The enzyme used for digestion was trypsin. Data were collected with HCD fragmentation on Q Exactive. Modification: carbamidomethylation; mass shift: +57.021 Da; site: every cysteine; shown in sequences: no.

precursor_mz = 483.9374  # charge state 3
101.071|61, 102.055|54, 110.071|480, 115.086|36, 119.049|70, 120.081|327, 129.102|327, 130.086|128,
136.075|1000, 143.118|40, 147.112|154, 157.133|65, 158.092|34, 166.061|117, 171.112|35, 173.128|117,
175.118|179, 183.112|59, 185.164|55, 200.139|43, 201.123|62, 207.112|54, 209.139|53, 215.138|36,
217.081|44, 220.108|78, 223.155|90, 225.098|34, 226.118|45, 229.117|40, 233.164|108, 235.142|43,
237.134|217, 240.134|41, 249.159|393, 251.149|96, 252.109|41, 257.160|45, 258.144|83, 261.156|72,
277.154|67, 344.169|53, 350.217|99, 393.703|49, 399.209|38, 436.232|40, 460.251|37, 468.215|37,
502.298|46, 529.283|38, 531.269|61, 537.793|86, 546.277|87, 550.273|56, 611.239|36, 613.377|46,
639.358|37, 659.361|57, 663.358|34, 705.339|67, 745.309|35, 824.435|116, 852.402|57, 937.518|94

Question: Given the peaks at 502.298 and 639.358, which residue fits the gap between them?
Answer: Observed 137.060, residue mass 137.059, matched to histidine (H).

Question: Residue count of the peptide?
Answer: The peptide is 12 residues long.

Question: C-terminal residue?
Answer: Lysine [K].

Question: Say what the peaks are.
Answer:
101.071	immonium Q
110.071	immonium H
129.102	y1-18
130.086	y1-17
136.075	immonium Y
143.118	internal LG-28
147.112	y1
171.112	internal LG
209.139	internal VH-28
223.155	internal HL-28
237.134	internal VH
249.159	a2
251.149	internal HL
252.109	internal HN
257.160	y2-18
258.144	y2-17
277.154	b2
350.217	internal IVH
436.232	internal HLGQ
502.298	y4
529.283	y9-17^2+
537.793	y9^2+
639.358	y5
824.435	y7
937.518	y8

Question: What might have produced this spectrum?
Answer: YIVHLGQHNLQK - almost certain

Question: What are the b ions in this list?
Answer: b2.